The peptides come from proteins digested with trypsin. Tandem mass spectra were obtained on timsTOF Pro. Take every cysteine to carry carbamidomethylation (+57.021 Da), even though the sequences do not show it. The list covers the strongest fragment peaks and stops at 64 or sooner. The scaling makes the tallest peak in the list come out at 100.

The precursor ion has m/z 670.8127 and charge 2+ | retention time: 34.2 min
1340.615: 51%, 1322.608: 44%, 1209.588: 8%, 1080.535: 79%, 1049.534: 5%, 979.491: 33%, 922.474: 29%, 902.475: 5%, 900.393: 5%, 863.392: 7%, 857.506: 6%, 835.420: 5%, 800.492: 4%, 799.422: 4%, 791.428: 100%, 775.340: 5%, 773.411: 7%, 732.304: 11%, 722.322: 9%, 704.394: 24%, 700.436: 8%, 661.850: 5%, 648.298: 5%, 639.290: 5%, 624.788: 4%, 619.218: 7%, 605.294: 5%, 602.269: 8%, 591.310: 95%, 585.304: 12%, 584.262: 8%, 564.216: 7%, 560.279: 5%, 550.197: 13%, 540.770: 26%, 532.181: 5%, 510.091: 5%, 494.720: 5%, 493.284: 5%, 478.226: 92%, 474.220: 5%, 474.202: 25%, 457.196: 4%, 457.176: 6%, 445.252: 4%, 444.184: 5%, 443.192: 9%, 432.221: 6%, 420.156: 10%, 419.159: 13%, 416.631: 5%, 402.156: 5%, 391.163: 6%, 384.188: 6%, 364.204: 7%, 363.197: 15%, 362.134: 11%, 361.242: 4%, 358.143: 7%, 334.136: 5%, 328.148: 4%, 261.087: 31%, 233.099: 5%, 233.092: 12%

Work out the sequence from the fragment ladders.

The neutral mass is 1339.611 Da for the 2+ precursor at m/z 670.8127.

y series, read from the C-terminus, beginning at water plus a proton (19.018):
y(n) 363.197: +344.179 = an unresolved gap
y(n) 478.226: +115.029 = perhaps D
y(n) 591.310: +113.084 = L/I
y(n) 704.394: +113.084 = L/I
y(n) 791.428: +87.034 = S
y(n) 922.474: +131.046 = M
y(n) 979.491: +57.017 = G
y(n) 1080.535: +101.044 = T
y(n) 1209.588: +129.053 = E
From the end of the y ladder to the whole peptide (MH+): 131.03 = M

For the b series, read from the N-terminus and start from a proton (1.007):
b2 261.087: +260.080 = possibly E + M (order not shown)
b3 362.134: +101.047 = T
b4 419.159: +57.025 = G
b5 550.197: +131.038 = M
b(n) 863.392: +313.195 = an unresolved gap

From these steps alone: METGMSLL(115.029 Da)(344.179 Da). Any L could be I.

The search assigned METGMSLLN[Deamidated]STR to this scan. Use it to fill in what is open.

115.029 Da is N[Deamidated], whose residues add up to 115.027.
344.179 Da is STR, whose residues add up to 344.181.
Whole peptide: calculated 1339.611 Da, measured 1339.611.

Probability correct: 0.99
Peaks accounted for: 233.092 = a2, 261.087 = b2, 362.134 = b3, 363.197 = y3, 391.163 = a4, 419.159 = b4, 478.226 = y4, 532.181 = b5-H2O, 540.770 = y10²⁺, 550.197 = b5, 591.310 = y5, 605.294 = y11²⁺, 619.218 = b6-H2O, 704.394 = y6, 732.304 = b7-H2O, 773.411 = y7-H2O, 791.428 = y7, 863.392 = b8, 922.474 = y8, 979.491 = y9, 1080.535 = y10, 1209.588 = y11, 1340.615 = precursor